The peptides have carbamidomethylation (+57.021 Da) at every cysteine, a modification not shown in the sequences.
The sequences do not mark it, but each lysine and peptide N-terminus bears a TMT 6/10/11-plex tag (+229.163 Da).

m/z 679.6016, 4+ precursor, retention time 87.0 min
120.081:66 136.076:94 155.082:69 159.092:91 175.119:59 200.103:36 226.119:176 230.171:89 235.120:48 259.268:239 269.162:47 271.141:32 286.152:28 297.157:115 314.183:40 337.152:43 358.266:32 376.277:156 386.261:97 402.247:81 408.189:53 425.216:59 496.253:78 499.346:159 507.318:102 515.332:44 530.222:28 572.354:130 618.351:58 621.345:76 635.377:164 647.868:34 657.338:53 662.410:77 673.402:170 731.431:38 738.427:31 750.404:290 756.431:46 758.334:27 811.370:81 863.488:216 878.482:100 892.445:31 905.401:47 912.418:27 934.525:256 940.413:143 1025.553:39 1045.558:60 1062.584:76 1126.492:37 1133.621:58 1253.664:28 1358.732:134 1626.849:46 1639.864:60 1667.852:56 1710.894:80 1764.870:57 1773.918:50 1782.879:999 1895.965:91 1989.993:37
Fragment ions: imm. F (120.081) | imm. Y (136.076) | y1 (175.119) | cleaved tag (230.171) | y2-NH3 (286.152) | a2 (358.266) | b2 (386.261) | y3 (402.247) | b3 (499.346) | y4 (515.332) | int(DREE) (530.222) | y5 (572.354) | b4 (662.410) | y6 (673.402) | b5-H2O (731.431) | b6 (878.482) | b7 (1025.553) | b9 (1253.664) | y14-CH4SO (1626.849) | a12 (1639.864) | b12 (1667.852) | b13-H2O (1764.870) | y15-CH4SO (1773.918) | b13 (1782.879) | b14 (1895.965) | y17-CH4SO (1989.993)
Suggested sequence: GVIYSEFIDREEDIM[Oxidation]TGIVQR (high, 99%)
Elemental formula: C116[13C]4H192N29[15N]O39S
Calculated mass: 2714.3788 Da
Intensity explained: 45%
Bond coverage: 14 of 20
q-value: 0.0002
Organism: Bacillus subtilis
Measured neutral mass: 2714.377 Da

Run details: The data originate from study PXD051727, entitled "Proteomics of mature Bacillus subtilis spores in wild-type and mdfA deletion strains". Sample source (organism): Bacillus subtilis PY79. The peptides result from digestion with trypsin. The peptides were measured on Orbitrap Fusion.